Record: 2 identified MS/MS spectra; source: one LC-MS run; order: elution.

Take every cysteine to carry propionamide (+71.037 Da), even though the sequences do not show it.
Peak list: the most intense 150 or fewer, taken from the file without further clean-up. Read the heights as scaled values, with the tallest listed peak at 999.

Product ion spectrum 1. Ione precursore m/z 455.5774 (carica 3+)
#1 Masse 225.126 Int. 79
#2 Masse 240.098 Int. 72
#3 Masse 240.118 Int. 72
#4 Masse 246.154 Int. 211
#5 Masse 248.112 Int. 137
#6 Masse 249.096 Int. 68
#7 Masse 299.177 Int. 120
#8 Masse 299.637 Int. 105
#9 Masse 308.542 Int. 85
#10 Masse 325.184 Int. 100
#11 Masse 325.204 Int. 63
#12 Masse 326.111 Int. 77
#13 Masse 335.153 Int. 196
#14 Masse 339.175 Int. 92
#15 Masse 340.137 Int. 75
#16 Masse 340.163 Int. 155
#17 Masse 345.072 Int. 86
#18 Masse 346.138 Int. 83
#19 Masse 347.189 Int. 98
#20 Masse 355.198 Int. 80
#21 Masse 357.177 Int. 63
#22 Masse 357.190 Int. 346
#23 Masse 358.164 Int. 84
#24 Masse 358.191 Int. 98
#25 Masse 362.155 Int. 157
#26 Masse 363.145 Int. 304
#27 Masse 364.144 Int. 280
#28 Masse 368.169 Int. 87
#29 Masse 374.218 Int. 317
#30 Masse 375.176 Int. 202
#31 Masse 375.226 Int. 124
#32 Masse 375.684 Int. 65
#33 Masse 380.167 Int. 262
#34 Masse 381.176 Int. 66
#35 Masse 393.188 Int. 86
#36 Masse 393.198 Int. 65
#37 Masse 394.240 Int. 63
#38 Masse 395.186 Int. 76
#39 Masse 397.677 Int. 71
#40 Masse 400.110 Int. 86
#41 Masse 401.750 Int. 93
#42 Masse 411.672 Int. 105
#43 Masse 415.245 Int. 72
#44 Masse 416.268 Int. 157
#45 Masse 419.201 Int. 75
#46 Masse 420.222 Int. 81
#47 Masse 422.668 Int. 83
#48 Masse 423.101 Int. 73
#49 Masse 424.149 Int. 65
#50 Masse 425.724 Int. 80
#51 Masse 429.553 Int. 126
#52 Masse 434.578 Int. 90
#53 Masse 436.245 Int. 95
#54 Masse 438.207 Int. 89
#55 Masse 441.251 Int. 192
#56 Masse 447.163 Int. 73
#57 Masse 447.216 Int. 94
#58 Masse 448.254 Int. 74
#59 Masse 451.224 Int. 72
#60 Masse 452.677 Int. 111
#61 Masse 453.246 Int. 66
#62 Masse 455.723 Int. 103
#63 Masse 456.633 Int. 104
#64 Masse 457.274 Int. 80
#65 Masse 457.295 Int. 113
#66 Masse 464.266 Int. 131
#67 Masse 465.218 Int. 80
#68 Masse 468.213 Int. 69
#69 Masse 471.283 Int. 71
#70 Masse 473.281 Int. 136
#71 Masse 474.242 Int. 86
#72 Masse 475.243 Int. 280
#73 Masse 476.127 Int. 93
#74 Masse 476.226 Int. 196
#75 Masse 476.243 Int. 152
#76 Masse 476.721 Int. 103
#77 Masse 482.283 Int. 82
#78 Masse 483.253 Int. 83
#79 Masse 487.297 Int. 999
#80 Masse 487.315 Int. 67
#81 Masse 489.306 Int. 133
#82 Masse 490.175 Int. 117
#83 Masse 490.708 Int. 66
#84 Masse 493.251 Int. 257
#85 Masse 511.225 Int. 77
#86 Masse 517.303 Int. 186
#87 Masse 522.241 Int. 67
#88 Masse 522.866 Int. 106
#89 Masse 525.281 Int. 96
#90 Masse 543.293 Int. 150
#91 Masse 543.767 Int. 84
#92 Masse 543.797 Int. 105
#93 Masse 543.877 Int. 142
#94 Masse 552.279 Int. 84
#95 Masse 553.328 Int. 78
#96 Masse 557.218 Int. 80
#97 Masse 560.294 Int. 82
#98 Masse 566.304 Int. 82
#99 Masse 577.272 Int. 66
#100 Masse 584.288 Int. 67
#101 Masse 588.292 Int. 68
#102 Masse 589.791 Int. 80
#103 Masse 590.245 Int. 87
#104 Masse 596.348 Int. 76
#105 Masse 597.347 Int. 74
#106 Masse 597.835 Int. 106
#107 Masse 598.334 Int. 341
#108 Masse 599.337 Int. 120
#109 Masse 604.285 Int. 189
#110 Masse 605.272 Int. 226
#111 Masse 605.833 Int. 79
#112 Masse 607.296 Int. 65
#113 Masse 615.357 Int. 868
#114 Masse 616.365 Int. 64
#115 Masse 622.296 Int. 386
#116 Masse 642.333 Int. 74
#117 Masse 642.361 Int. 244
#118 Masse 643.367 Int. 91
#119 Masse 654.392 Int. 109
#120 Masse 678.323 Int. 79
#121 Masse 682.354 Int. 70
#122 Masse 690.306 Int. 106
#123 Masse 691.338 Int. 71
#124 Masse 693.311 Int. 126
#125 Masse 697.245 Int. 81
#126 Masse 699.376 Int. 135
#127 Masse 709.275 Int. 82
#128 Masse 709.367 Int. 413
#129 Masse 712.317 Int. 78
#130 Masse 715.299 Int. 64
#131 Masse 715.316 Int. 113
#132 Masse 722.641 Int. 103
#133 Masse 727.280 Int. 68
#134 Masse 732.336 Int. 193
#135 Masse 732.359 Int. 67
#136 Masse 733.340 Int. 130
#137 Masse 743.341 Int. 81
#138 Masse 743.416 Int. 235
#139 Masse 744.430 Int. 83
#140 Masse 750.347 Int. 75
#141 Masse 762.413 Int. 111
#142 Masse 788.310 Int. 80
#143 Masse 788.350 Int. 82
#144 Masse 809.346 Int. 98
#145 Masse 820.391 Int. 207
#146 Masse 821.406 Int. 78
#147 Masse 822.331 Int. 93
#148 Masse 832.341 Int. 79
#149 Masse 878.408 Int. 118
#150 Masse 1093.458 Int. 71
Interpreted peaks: 246.154 y2 | 374.218 y3 | 487.297 y4 | 615.357 y5 | 743.416 y6 | 380.167 b3 | 493.251 b4 | 622.296 b5 | 750.347 b6 | 375.684 b6^2+ | 878.408 b7 | 357.190 y3-NH3 | 598.334 y5-NH3 | 248.112 b2-H2O | 249.096 b2-NH3 | 362.155 b3-H2O | 363.145 b3-NH3 | 475.243 b4-H2O | 476.226 b4-NH3 | 604.285 b5-H2O | 605.272 b5-NH3 | 732.336 b6-H2O | 357.177 NLE internal | 358.191 y3-NH3 isotope | 476.243 b4-H2O isotope | 599.337 y5-NH3 isotope | 616.365 y5 isotope | 733.340 b6-H2O isotope
Proposed peptide: QHNLEQQIQAR (99%)
Monoisotopic mass: 1363.6957 Da | Bond coverage: 7 of 10 | Taxon: Homo sapiens | Specificity: one end was not made by the enzyme

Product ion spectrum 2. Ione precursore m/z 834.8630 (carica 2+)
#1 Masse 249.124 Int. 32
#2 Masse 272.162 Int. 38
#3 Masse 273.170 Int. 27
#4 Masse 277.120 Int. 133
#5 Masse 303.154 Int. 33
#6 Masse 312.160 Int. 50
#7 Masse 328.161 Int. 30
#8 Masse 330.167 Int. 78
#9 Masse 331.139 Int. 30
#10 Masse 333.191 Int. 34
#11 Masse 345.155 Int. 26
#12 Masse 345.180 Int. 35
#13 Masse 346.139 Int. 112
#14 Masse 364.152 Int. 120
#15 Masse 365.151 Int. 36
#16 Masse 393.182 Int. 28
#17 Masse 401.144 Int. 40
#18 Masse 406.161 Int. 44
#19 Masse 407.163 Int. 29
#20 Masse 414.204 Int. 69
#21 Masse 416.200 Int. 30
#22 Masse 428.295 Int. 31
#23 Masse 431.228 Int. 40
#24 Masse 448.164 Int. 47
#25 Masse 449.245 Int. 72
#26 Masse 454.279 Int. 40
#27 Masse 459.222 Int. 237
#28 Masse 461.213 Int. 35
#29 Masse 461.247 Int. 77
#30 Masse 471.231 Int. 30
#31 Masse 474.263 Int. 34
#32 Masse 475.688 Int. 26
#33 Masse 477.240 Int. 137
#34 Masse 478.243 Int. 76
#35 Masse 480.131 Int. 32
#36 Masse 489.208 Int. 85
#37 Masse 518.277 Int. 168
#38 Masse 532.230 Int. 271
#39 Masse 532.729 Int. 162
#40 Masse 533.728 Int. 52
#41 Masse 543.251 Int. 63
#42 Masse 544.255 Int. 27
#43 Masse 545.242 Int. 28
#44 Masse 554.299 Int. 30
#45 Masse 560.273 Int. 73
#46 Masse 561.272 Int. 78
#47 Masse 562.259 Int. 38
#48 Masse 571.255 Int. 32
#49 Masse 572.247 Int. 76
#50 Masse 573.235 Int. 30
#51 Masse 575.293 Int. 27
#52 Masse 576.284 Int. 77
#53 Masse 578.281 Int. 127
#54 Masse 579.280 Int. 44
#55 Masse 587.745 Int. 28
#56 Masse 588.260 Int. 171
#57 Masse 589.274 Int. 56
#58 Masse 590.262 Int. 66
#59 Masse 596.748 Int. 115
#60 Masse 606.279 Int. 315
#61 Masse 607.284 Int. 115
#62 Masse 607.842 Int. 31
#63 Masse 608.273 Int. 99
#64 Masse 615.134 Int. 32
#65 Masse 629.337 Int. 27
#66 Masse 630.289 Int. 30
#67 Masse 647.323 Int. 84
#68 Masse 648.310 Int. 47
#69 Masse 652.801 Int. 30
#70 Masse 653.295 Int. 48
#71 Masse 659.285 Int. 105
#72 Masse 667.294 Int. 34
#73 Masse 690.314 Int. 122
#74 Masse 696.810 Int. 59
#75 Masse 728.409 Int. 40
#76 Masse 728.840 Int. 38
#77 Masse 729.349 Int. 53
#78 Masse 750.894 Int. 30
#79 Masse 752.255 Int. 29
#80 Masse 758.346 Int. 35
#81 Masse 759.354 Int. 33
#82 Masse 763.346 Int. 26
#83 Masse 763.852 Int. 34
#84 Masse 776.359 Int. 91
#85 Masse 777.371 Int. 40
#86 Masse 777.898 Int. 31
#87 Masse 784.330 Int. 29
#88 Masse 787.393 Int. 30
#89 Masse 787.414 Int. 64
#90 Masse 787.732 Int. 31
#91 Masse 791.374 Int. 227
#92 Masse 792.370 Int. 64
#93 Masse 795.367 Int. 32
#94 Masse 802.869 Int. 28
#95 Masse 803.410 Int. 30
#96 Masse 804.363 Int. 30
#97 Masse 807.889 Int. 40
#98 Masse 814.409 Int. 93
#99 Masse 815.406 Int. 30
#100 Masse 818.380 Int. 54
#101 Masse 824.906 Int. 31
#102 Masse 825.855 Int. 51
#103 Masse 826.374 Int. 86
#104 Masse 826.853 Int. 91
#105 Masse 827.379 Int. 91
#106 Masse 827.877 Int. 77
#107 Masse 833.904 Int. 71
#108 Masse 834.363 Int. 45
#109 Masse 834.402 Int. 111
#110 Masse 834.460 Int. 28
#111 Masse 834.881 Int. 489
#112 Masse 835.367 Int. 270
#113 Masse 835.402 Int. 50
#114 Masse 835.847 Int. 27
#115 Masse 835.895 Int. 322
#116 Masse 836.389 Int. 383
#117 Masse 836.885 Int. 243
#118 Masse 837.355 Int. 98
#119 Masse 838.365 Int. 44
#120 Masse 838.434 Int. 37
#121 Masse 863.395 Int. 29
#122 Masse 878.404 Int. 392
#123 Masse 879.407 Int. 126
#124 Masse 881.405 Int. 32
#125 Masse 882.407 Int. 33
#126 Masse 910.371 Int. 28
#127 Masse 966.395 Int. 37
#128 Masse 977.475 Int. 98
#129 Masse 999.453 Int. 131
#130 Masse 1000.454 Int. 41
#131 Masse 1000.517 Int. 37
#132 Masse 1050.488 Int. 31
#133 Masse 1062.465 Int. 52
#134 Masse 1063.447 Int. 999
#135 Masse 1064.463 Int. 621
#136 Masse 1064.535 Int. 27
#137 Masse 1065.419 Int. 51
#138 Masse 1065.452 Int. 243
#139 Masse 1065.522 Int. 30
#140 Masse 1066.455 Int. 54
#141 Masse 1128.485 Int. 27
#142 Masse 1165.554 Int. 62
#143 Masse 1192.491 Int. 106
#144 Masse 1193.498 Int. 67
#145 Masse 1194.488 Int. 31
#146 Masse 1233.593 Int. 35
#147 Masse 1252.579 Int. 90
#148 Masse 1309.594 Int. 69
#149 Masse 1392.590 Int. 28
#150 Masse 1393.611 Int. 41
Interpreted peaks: 333.191 y3 | 461.247 y4 | 576.284 y5 | 690.314 y6 | 837.355 y7 | 966.395 y8 | 1063.447 y9 | 532.230 y9^2+ | 1192.491 y10 | 596.748 y10^2+ | 653.295 y11^2+ | 1392.590 y12 | 696.810 y12^2+ | 277.120 b2 | 364.152 b3 | 477.240 b4 | 606.279 b5 | 999.453 y9-CH4SO | 587.745 y10-H2O^2+ | 346.139 b3-H2O | 459.222 b4-H2O | 588.260 b5-H2O | 249.124 a2 | 578.281 a5 | 802.869 precursor-CH4SO^2+ | 825.855 precursor-H2O^2+ | 330.167 ESL internal | 478.243 b4 isotope | 532.729 y9^2+ isotope | 579.280 a5 isotope | 607.284 b5 isotope | 838.365 y7 isotope | 1000.454 y9-CH4SO isotope | 1193.498 y10 isotope
Proposed peptide: FESLEPEM(+15.99)NN(+0.98)QASR (90%); alternatively FESLEPEM(+15.99)N(+0.98)NQASR (5%)
Too few site-determining ions to place the modification firmly.
Monoisotopic mass: 1667.7097 Da | Bond coverage: 10 of 13 | Taxon: Homo sapiens

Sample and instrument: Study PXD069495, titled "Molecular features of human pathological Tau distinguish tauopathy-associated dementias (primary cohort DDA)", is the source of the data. Sample origin: Homo sapiens. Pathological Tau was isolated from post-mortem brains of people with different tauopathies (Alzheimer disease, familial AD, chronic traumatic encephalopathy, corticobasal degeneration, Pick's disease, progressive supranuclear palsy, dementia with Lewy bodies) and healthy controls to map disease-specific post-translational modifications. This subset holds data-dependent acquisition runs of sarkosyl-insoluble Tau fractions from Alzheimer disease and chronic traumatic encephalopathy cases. Recorded for this sample: material: cerebral cortex; clinical group: Alzheimer disease; extract: sarkosyl-insoluble fraction. Digestion was done with trypsin. The spectra were recorded on timsTOF Pro.